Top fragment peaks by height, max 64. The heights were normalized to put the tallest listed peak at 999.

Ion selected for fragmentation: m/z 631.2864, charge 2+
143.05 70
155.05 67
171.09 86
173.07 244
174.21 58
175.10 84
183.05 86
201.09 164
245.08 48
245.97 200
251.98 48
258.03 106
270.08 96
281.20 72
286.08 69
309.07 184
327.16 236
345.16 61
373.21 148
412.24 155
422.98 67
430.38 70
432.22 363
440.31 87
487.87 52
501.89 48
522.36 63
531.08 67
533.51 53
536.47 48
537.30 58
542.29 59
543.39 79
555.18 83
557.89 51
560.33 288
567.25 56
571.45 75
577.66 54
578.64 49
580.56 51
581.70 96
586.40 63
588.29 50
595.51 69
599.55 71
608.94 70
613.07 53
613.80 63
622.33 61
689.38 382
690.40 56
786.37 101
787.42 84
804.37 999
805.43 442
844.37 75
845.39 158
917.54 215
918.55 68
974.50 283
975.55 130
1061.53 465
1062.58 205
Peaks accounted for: 175.10: y1; 432.22: y4; 560.33: y5; 689.38: y6; 804.37: y7; 917.54: y8; 974.50: y9; 487.87: y9^2; 1061.53: y10; 201.09: b2; 345.16: b4; 542.29: y5-H2O; 786.37: y7-H2O; 183.05: b2-H2O; 270.08: b3-H2O; 327.16: b4-H2O; 440.31: b5-H2O; 555.18: b6-H2O; 173.07: a2; 430.38: a5; 622.33: precursor-H2O^2; 690.40: y6 M+1; 805.43: y7 M+1; 918.55: y8 M+1; 975.55: y9 M+1; 1062.58: y10 M+1
Best candidate: EASGLDEQGEAR - high, 99%
Modified residues: none
Elemental formula: C49H80N16O23
Theoretical neutral mass: 1260.5582 Da
Precursor error: +0.0 ppm
Protein: Cell adhesion molecule 4 (Cadm4, Q8R464)
Position in protein: 359-370
Neutral mass: 1260.558 Da

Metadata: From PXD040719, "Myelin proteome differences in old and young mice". The biological source of the sample is Mus musculus. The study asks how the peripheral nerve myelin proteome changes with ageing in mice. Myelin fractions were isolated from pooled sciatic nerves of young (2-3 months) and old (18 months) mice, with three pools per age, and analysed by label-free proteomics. Conditions of this sample: strain: C57BL/6J; material: sciatic nerve myelin fraction (pooled nerves); extract: myelin isolated by sucrose gradient ultracentrifugation. Peptides were produced with trypsin as the protease. Spectra were recorded on Orbitrap Fusion Lumos using HCD fragmentation. Fragment masses are of low resolution, good to about 0.5 m/z.